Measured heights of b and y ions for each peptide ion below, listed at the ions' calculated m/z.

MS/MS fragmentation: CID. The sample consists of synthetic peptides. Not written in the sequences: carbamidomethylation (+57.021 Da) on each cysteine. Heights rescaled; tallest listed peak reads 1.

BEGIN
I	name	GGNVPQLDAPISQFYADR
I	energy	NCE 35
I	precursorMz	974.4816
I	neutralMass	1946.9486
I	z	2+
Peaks
1773.844 = 0.017 = b17;
1719.870 = 0.001 = y15;
1658.817 = 0.012 = b16;
1620.802 = 0.329 = y14;
1587.780 = 0.022 = b15;
1523.749 = 0.011 = y13;
1424.717 = 0.025 = b14;
1395.690 = 0.078 = y12;
1282.606 = 0.191 = y11;
1277.648 = 0.024 = b13;
1167.579 = 0.206 = y10;
1149.590 = 0.014 = b12;
1096.542 = 0.373 = y9;
1062.558 = 0.053 = b11;
999.489 = 0.007 = y8;
949.474 = 0.005 = b10;
917.460 = 0.017 = y16²⁺;
886.405 = 0.114 = y7;
860.439 = 0.081 = y15²⁺;
852.421 = 0.124 = b9;
810.904 = 1.000 = y14²⁺;
799.373 = 0.029 = y6;
781.384 = 0.057 = b8;
762.378 = 0.004 = y13²⁺;
698.349 = 0.003 = y12²⁺;
671.315 = 0.063 = y5;
666.357 = 0.065 = b7;
584.293 = 0.001 = y10²⁺;
553.273 = 0.014 = b6;
524.246 = 0.041 = y4;
425.214 = 0.003 = b5;
361.183 = 0.017 = y3;
328.162 = 0.030 = b4;
290.146 = 0.004 = y2
END

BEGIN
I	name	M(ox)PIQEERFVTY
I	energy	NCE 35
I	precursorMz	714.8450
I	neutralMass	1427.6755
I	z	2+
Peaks
1281.647 = 0.024 = y10;
1247.609 = 0.022 = b10;
1184.595 = 0.095 = y9;
1146.561 = 0.536 = b9;
1071.510 = 0.327 = y8;
1047.493 = 0.081 = b8;
943.452 = 0.205 = y7;
900.424 = 0.080 = b7;
814.409 = 0.143 = y6;
744.323 = 0.040 = b6;
685.367 = 0.094 = y5;
641.327 = 0.040 = y10²⁺;
624.308 = 1.000 = b10²⁺;
615.281 = 0.450 = b5;
592.801 = 0.264 = y9²⁺;
573.784 = 0.438 = b9²⁺;
536.259 = 0.010 = y8²⁺;
529.266 = 0.027 = y4;
524.250 = 0.338 = b8²⁺;
486.238 = 0.064 = b4;
472.230 = 0.001 = y7²⁺;
450.716 = 0.064 = b7²⁺;
382.197 = 0.015 = y3;
358.180 = 0.131 = b3;
283.129 = 0.395 = y2;
245.095 = 0.058 = b2
END

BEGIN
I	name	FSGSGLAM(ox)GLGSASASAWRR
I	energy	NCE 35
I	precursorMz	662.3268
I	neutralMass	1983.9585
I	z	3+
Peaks
1468.674 = 0.002 = b17;
1239.567 = 0.003 = b14;
1152.535 = 0.004 = b13;
1081.498 = 0.011 = b12;
1048.528 = 0.004 = y10;
994.466 = 0.004 = b11;
991.507 = 0.003 = y9;
937.445 = 0.012 = b10;
919.452 = 0.325 = y19²⁺;
905.931 = 0.029 = b19²⁺;
904.475 = 0.019 = y8;
875.936 = 1.000 = y18²⁺;
847.426 = 0.191 = y17²⁺;
824.361 = 0.011 = b9;
803.910 = 0.479 = y16²⁺;
775.399 = 0.285 = y15²⁺;
767.339 = 0.011 = b8;
746.406 = 0.009 = y6;
718.857 = 0.603 = y14²⁺;
683.338 = 0.259 = y13²⁺;
675.369 = 0.014 = y5;
620.304 = 0.029 = b7;
609.821 = 0.208 = y12²⁺;
588.336 = 0.049 = y4;
581.310 = 0.032 = y11²⁺;
549.267 = 0.081 = b6;
524.768 = 0.087 = y10²⁺;
517.299 = 0.036 = y3;
496.257 = 0.021 = y9²⁺;
452.741 = 0.005 = y8²⁺;
436.183 = 0.027 = b5;
417.222 = 0.007 = y7²⁺;
379.161 = 0.027 = b4;
338.188 = 0.011 = y5²⁺;
331.220 = 0.010 = y2;
292.129 = 0.007 = b3;
259.153 = 0.005 = y3²⁺;
235.108 = 0.075 = b2
END

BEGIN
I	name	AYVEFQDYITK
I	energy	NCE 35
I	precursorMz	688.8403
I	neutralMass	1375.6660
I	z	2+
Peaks
1305.636 = 0.004 = y10;
1230.568 = 0.138 = b10;
1142.573 = 0.665 = y9;
1129.520 = 0.225 = b9;
1043.504 = 1.000 = y8;
1016.436 = 0.099 = b8;
914.462 = 0.950 = y7;
853.373 = 0.152 = b7;
767.393 = 0.442 = y6;
738.346 = 0.133 = b6;
653.322 = 0.083 = y10²⁺;
639.335 = 0.293 = y5;
610.287 = 0.278 = b5;
571.790 = 0.755 = y9²⁺;
524.308 = 0.199 = y4;
522.256 = 0.006 = y8²⁺;
463.219 = 0.241 = b4;
361.245 = 0.150 = y3;
334.176 = 0.209 = b3;
248.160 = 0.129 = y2;
235.108 = 0.295 = b2
END

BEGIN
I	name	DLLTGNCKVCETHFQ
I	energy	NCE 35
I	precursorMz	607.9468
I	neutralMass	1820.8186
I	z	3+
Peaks
1048.488 = 0.001 = y8;
1001.508 = 0.006 = b9;
920.393 = 0.014 = y7;
902.440 = 0.014 = b8;
853.903 = 0.001 = y14²⁺;
838.382 = 0.082 = b14²⁺;
821.325 = 0.066 = y6;
797.361 = 0.921 = y13²⁺;
774.345 = 0.019 = b7;
764.848 = 0.017 = b13²⁺;
740.819 = 1.000 = y12²⁺;
696.318 = 0.011 = b12²⁺;
690.295 = 0.418 = y11²⁺;
661.784 = 0.076 = y10²⁺;
645.794 = 0.020 = b11²⁺;
614.314 = 0.001 = b6;
581.273 = 0.027 = b10²⁺;
532.251 = 0.426 = y4;
501.258 = 0.026 = b9²⁺;
500.271 = 0.008 = b5;
460.700 = 0.018 = y7²⁺;
451.724 = 0.010 = b8²⁺;
443.250 = 0.097 = b4;
431.204 = 0.009 = y3;
411.166 = 0.008 = y6²⁺;
342.202 = 0.075 = b3;
331.151 = 0.001 = y5²⁺;
294.145 = 0.014 = y2;
266.629 = 0.001 = y4²⁺;
229.118 = 0.211 = b2;
216.106 = 0.002 = y3²⁺
END

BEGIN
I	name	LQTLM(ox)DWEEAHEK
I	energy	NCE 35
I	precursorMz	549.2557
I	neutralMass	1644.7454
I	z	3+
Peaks
1190.478 = 0.003 = y9;
1043.443 = 0.008 = y8;
1033.466 = 0.002 = b8;
928.416 = 0.006 = y7;
766.838 = 0.063 = y12²⁺;
742.337 = 0.045 = y6;
718.344 = 0.027 = b6;
702.809 = 1.000 = y11²⁺;
685.806 = 0.030 = b11²⁺;
652.285 = 0.079 = y10²⁺;
613.294 = 0.043 = y5;
603.317 = 0.013 = b5;
595.743 = 0.042 = y9²⁺;
522.225 = 0.084 = y8²⁺;
484.251 = 0.029 = y4;
464.712 = 0.078 = y7²⁺;
456.282 = 0.019 = b4;
413.214 = 0.013 = y3;
343.198 = 0.014 = b3;
307.151 = 0.004 = y5²⁺;
276.155 = 0.011 = y2;
242.150 = 0.076 = b2;
207.111 = 0.002 = y3²⁺
END

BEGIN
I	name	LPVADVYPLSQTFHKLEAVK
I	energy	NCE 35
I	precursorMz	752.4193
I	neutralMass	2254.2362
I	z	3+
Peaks
1568.811 = 0.001 = b14;
1497.842 = 0.009 = y13;
1400.790 = 0.002 = y12;
1287.706 = 0.012 = y11;
1284.683 = 0.006 = b12;
1200.674 = 0.010 = y10;
1183.636 = 0.017 = b11;
1072.615 = 0.090 = y9;
1055.577 = 0.141 = b10;
1055.073 = 0.141 = b19²⁺;
1023.057 = 0.684 = y18²⁺;
1005.538 = 0.029 = b18²⁺;
973.523 = 1.000 = y17²⁺;
971.567 = 0.029 = y8;
970.020 = 0.024 = b17²⁺;
968.545 = 0.041 = b9;
938.004 = 0.561 = y16²⁺;
905.499 = 0.012 = b16²⁺;
880.491 = 0.318 = y15²⁺;
855.461 = 0.005 = b8;
848.956 = 0.034 = b15²⁺;
830.956 = 0.512 = y14²⁺;
824.499 = 0.062 = y7;
758.408 = 0.059 = b7;
700.898 = 0.011 = y12²⁺;
687.440 = 0.034 = y6;
644.356 = 0.145 = y11²⁺;
600.840 = 0.022 = y10²⁺;
595.345 = 0.069 = b6;
559.345 = 0.032 = y5;
496.277 = 0.108 = b5;
486.287 = 0.018 = y8²⁺;
446.261 = 0.021 = y4;
412.753 = 0.038 = y7²⁺;
381.250 = 0.058 = b4;
344.224 = 0.006 = y6²⁺;
317.218 = 0.031 = y3;
310.213 = 0.037 = b3;
280.176 = 0.006 = y5²⁺;
246.181 = 0.009 = y2
END